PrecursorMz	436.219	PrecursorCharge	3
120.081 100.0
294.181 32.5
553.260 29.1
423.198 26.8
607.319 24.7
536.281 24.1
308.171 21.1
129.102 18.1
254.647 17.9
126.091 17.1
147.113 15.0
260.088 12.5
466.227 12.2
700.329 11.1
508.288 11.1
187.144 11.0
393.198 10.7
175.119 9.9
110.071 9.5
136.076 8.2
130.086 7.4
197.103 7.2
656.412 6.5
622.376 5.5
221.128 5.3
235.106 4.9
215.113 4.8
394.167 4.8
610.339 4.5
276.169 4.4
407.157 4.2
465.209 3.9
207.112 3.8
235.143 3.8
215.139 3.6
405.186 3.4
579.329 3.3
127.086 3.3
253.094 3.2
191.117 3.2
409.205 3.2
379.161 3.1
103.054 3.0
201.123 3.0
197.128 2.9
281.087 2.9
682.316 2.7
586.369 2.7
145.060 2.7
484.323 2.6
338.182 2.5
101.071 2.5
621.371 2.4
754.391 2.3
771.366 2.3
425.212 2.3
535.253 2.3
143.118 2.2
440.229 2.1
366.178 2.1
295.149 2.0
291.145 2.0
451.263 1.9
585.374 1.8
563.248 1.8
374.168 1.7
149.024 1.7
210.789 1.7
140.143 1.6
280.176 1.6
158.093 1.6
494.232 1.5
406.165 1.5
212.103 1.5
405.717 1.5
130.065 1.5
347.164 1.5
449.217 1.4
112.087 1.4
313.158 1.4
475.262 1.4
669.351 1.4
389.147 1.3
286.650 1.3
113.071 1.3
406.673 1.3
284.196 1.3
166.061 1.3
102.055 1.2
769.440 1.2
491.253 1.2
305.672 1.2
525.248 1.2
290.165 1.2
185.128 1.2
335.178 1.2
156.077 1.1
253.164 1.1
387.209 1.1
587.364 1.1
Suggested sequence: K(ac)HDIAFSGDFK (confidence 99%)
Monoisotopic mass: 1305.6354 Da
Protein: Oxidoreductase (SCO7588, Q9F387)
Organism: Streptomyces coelicolor
Cleavage: one end was not made by the enzyme
Assignments: 110.071 (imm. H), 120.081 (imm. F), 126.091 (imm. K(ac)-NH3), 129.102 (y1-H2O), 130.086 (y1-NH3), 143.118 (a1), 145.060 (internal SG), 147.113 (y1), 185.128 (internal IA), 207.112 (internal FS-CO), 212.103 (b3²⁺), 235.106 (internal FS), 253.094 (internal HD), 260.088 (internal SGD), 276.169 (y2-H2O), 280.176 (a2), 291.145 (b2-NH3), 294.181 (y2), 308.171 (b2), 366.178 (internal HDI), 405.186 (b3-H2O), 407.157 (internal FSGD), 409.205 (y3), 423.198 (b3), 466.227 (y4), 508.288 (a4), 535.253 (y5-H2O), 536.281 (b4), 553.260 (y5), 607.319 (b5), 682.316 (y6-H2O), 700.329 (y6), 754.391 (b6), 771.366 (y7)

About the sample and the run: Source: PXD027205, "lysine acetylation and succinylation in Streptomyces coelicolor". Source organism: Streptomyces coelicolor. The study maps lysine acetylation and succinylation in Streptomyces coelicolor and tests how deleting the sirtuin-type deacylases CobB1 and CobB2 changes them. Wild type was profiled for the acetylome, and wild type, ∆SccobB1 and ∆SccobB2 were quantified in three biological replicates after antibody enrichment of acetylated or succinylated peptides. Proteolysis was carried out with trypsin. MS instrument: Q Exactive HF-X | fragmentation: HCD.